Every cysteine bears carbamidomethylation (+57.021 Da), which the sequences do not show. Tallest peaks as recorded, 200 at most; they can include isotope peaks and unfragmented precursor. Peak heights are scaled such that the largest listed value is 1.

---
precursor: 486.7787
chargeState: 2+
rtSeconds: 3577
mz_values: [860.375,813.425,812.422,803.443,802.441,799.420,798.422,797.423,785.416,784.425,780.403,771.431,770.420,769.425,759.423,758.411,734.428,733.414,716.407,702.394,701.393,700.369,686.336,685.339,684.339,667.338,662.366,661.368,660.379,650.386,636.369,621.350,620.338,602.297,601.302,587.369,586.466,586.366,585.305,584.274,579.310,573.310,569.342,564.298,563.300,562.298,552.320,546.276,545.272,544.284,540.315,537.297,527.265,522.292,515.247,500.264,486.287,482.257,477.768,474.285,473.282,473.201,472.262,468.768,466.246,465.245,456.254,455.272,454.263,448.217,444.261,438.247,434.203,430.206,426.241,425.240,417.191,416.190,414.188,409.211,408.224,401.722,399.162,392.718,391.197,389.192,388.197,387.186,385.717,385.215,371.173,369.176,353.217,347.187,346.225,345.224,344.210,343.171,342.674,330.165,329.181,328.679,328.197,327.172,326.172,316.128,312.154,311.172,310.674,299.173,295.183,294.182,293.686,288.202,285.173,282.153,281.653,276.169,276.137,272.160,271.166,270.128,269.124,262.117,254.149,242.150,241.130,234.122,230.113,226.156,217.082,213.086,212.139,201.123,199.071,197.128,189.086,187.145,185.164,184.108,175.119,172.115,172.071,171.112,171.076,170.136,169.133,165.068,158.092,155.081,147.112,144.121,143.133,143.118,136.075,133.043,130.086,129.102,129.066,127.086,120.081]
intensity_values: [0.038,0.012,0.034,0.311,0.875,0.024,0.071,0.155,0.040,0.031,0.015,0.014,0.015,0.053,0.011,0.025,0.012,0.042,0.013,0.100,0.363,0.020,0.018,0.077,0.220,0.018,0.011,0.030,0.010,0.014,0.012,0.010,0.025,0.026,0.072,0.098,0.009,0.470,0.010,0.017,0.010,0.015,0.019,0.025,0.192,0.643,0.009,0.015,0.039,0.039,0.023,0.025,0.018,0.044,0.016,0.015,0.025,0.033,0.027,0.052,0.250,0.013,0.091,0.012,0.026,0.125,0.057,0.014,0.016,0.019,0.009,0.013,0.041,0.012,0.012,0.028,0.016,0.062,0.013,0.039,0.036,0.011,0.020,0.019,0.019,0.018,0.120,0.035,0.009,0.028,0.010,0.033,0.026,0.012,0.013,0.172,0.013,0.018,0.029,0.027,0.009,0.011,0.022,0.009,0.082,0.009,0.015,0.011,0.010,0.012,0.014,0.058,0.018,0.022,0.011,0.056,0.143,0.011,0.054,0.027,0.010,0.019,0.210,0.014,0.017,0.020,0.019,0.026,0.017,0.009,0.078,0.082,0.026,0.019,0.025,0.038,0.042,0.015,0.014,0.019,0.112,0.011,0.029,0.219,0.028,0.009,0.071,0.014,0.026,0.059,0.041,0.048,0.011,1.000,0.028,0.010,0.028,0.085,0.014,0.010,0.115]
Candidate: GITDLQGLR
Est. probability: 99%
Modified residues: none; Calculated mass: 971.5400 Da; Error: +2.9 ppm; Matched intensity: 50%; Residues the ladder does not order: G1-I2
Fragment annotation: a(2) at 143.118, y(7) at 802.441, y(5) at 586.366, y(6) at 701.393, y(7) isotope at 803.443, y(4) at 473.282, b(2) at 171.112, y(3) at 345.224, y(1) at 175.119, y(6) isotope at 702.394, y(5) isotope at 587.369, internal-TD at 217.082, y(4)-NH3 at 456.254, y(4) isotope at 474.285, a(2) isotope at 144.121, internal-TD-CO at 189.086, y(7)-NH3 at 785.416, b(4) at 387.186, b(5)-H2O at 482.257, b(4)-H2O at 369.176, y(7)-H2O at 784.425, b(3) at 272.160, parent-H2O++ at 477.768, internal-ITD at 330.165, y(1)-NH3 at 158.092, internal-TD-H2O at 199.071, y(2) at 288.202, y(3)-NH3 at 328.197, internal-LQ at 242.150, y(5)-NH3 at 569.342, y(7)-H2O++ at 392.718, y(5)++ at 293.686, b(7)-H2O at 667.338, b(3)-H2O at 254.149, internal-ITD-H2O at 312.154, y(4)-H2O at 455.272, y(3) isotope at 346.225, internal-LQG at 299.173, y(5)-NH3++ at 285.173, y(7)++ at 401.722, b(2) isotope at 172.115

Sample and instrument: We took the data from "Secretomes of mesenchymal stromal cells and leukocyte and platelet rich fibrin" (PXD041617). Sample source (organism): Homo sapiens. Recorded for this sample: material: L-PRF conditioned medium; extract: conditioned medium, 3 kDa ultrafiltration. Digestion was done with trypsin. Tandem mass spectra were obtained on LTQ Orbitrap Elite by means of HCD fragmentation.